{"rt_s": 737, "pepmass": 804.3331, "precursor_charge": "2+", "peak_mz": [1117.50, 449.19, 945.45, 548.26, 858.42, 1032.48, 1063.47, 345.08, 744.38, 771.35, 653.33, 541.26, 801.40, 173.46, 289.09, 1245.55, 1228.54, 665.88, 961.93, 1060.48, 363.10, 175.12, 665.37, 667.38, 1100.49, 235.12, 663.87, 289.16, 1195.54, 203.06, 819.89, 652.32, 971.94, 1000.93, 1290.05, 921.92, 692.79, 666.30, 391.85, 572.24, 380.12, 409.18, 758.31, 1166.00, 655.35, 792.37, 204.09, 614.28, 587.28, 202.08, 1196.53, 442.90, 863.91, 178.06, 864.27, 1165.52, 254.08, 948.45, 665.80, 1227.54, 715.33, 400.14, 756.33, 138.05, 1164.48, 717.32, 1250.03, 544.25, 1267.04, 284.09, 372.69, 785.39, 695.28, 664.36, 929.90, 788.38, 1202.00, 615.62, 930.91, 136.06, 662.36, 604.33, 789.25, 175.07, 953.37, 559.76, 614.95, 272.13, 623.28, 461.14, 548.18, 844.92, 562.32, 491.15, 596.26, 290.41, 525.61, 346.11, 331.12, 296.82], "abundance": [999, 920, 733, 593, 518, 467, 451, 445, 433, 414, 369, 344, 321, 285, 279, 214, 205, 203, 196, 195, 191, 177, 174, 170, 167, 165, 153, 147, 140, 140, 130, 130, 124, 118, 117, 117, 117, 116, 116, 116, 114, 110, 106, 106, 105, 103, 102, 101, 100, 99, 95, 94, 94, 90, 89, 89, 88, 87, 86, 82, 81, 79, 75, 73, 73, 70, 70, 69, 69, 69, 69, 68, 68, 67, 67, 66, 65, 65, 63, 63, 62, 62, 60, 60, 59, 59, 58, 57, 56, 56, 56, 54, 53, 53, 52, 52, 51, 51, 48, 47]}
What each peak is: [(175.12, "y1"), (289.16, "y2"), (449.19, "y3"), (548.26, "y4"), (744.38, "y6"), (801.40, "y7"), (858.42, "y8"), (945.45, "y9"), (1060.48, "y10"), (1117.50, "y11"), (1245.55, "y12"), (623.28, "y12(2+)"), (203.06, "b2"), (363.10, "b3"), (491.15, "b4"), (548.18, "b5"), (864.27, "b9"), (272.13, "y2-NH3"), (1227.54, "y12-H2O"), (1228.54, "y12-NH3"), (614.28, "y12-H2O(2+)"), (345.08, "b3-H2O"), (789.25, "b8-H2O"), (175.07, "a2"), (202.08, "int(SGG)"), (289.09, "int(C[Carbamidomethyl]Q)"), (461.14, "int(C[Carbamidomethyl]QGD)")]
What it could be:
#1 DSC[Carbamidomethyl]QGDSGGPVVC[Carbamidomethyl]NR (prob. 99%)
Modified residues: carbamidomethylation on C3 and carbamidomethylation on C13
Formula: C60H98N22O26S2
Calculated monoisotopic mass: 1606.6464 Da
Error: +3.3 ppm
Explained intensity: 46%
Cleavages seen: 12 of 14
Neutral mass: 1606.652 Da
Residues whose order the peaks leave open: D1-S2, P10-V11

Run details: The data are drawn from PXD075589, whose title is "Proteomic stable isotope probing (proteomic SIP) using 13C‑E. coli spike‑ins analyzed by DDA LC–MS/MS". Digestion of the proteins employed trypsin. Peptides were fragmented with HCD and the spectra were recorded on Orbitrap Fusion.